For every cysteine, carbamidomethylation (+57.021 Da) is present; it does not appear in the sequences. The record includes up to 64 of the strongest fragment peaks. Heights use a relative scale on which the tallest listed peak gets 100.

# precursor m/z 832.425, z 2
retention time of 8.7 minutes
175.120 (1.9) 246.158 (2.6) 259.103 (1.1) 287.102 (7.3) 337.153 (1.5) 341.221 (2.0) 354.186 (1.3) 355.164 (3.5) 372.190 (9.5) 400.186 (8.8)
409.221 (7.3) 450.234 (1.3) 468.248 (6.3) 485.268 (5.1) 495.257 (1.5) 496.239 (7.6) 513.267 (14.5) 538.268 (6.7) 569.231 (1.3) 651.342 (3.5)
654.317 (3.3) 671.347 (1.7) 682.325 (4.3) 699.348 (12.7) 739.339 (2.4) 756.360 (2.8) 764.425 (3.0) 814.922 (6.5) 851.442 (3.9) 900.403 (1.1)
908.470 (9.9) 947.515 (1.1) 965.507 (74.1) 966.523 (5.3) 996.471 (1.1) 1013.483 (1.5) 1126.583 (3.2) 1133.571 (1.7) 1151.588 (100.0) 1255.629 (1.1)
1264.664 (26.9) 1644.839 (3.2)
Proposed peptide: GDNLLWGGSLIEYAR, 0.99
Calculated mass: 1662.8366 Da | Share of listed intensity explained: 87% | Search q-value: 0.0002 | Order not fixed by the main ion series: G1-N3, G8-S9
Peak identities: 1151.588 -> y10, 965.507 -> y9, 1264.664 -> y11, 513.267 -> b5, 699.348 -> b6, 908.470 -> y8, 372.190 -> a4, 400.186 -> b4, 496.239 -> b5-17, 287.102 -> b3, 409.221 -> y3, 538.268 -> y4, 682.325 -> b6-17, 651.342 -> y5, 1126.583 -> b11, 764.425 -> y6, 756.360 -> b7, 246.158 -> y2, 739.339 -> b7-17, 341.221 -> internal NLL, 175.120 -> y1, 1133.571 -> y10-18, 495.257 -> b5-18, 259.103 -> a3, 900.403 -> b9, 996.471 -> b10-17, 1255.629 -> b12

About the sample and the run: Sample conditions: organism: Hordeum vulgare; strain: Golden Promise; material: embryo; extract: phosphopeptide enrichment (HAMMOC, titania). The proteins underwent trypsin digestion. For these measurements the instrument was TripleTOF 5600.